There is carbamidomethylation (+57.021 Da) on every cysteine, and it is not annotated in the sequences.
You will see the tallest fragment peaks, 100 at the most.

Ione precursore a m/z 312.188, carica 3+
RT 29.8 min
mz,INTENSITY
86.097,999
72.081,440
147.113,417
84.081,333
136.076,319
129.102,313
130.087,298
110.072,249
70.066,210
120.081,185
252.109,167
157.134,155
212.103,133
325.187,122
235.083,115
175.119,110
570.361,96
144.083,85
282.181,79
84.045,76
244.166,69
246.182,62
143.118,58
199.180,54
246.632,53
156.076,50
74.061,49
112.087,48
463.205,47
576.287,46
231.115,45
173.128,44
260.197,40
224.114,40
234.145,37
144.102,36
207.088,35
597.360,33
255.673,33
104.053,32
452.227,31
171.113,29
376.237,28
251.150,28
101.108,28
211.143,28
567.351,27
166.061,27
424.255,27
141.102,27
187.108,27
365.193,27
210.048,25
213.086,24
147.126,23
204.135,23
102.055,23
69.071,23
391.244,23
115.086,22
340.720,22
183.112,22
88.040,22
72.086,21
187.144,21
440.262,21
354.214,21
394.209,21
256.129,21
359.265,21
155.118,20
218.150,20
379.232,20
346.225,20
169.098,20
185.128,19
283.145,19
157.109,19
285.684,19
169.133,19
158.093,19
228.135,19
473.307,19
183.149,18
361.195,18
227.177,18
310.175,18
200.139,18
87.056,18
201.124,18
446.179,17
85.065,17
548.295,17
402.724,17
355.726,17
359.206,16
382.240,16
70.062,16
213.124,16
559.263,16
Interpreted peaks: 147.113: y1, 74.061: y1^2, 246.182: y2, 359.265: y3, 473.307: y4, 570.361: y5, 285.684: y5^2, 354.214: y6^2, 228.135: b2, 365.193: b3, 576.287: b5, 129.102: y1-18, 130.087: y1-17, 402.724: y7-17^2, 559.263: b5-17, 200.139: a2, 548.295: a5, 212.103: internal PN, 224.114: internal NH-28, 252.109: internal NH, 325.187: internal PNI, 424.255: internal PNIV, 463.205: internal NHPN, 70.066: immonium P, 72.081: immonium V, 84.081: immonium K-17, 86.097: immonium L/I, 87.056: immonium N, 101.108: immonium K, 110.072: immonium H
Assignment: LNHPNIVK [confident]
Modified residues: none
Formula: C42H71N13O11
Calculated mass: 933.5396 Da
Bonds covered: 6 of 7
Measured neutral mass: 933.542 Da

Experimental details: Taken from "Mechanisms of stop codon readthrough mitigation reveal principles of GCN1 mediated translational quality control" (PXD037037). Organisms in this study: Caenorhabditis elegans and Homo sapiens. Digestion protease: trypsin. Instrument: Q Exactive HF; fragmentation: HCD.